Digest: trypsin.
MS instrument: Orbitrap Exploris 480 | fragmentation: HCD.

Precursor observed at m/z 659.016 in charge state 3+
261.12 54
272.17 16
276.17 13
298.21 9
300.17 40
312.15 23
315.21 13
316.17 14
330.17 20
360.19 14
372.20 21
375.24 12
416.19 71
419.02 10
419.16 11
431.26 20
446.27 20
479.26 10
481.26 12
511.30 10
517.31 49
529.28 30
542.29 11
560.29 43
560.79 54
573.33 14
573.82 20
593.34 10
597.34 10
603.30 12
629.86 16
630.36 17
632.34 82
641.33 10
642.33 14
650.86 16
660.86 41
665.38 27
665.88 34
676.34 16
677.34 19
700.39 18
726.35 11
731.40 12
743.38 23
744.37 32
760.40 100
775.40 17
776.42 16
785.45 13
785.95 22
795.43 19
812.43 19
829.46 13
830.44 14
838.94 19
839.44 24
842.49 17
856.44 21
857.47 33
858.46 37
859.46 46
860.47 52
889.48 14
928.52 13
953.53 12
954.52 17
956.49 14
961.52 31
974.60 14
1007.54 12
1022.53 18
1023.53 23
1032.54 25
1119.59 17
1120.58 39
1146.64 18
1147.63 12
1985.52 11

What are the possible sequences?
MALQELGLPYVQDAAVTR [almost certain]

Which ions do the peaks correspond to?
y2 (276.17); b3 (316.17); internal PYV (360.19); y3 (375.24); y4 (446.27); y5 (517.31); y10++ (560.29); y10++ 13C (560.79); y6 (632.34); b7-NH3 (726.35); b7 (743.38); y7 (760.40); y15++ (830.44); b8-NH3 (839.44); y8 (859.46); y9 (1022.53); y9 13C (1023.53); y10 (1119.59)

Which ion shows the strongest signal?
Peak m/z 760.40 -> y7: the last 7 residues (QDAAVTR), charge 1+.